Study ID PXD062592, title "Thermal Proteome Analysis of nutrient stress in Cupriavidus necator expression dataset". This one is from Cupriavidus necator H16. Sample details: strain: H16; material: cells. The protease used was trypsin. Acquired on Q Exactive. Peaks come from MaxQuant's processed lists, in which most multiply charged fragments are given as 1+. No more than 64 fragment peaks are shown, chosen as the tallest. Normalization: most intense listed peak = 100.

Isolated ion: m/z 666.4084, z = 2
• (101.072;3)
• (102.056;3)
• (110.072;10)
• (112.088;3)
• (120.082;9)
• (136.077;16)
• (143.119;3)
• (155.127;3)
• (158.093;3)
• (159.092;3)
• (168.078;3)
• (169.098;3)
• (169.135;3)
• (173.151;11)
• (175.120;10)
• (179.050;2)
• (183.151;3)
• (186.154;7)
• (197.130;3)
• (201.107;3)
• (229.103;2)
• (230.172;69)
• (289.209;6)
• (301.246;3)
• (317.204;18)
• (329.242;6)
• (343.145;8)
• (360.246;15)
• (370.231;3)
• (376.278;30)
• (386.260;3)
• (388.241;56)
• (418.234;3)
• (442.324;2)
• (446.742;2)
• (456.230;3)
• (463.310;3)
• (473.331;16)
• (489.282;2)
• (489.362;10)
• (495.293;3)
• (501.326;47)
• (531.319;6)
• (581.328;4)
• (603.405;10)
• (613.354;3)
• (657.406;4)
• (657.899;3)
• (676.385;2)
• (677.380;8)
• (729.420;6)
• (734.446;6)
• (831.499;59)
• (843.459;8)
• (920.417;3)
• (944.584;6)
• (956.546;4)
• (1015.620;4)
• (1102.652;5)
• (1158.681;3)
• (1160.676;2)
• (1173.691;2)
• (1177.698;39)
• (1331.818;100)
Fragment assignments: 201.107 = int PM-CO, 229.103 = int PM, 230.172 = tag ion, 289.209 = a1, 317.204 = b1, 343.145 = int PMN, 360.246 = a2, 370.231 = b2-H2O, 376.278 = y1, 388.241 = b2, 456.230 = int LPMN, 473.331 = a3, 489.362 = y2, 501.326 = b3, 603.405 = y3, 657.406 = parent-H2O++, 657.899 = parent-NH3++, 729.420 = b5, 734.446 = y4, 831.499 = y5, 843.459 = b6, 944.584 = y6, 956.546 = b7, 1015.620 = y7, 1331.818 = parent
Possible sequences:
1. [TMT6plex]-SALPMNLK[TMT6plex] - 0.99
Modified residues: a TMT 6/10/11-plex tag on the N-terminus and a TMT 6/10/11-plex tag on K8 | Molecular formula: C54[13C]8H108N12[15N]2O15S | Calculated mass: 1330.8048 Da | Intensity explained: 71% | Bond coverage: 7 of 7 | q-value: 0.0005 | Species: Cupriavidus necator | Measured neutral mass: 1330.802 Da | Residues the ladder does not order: none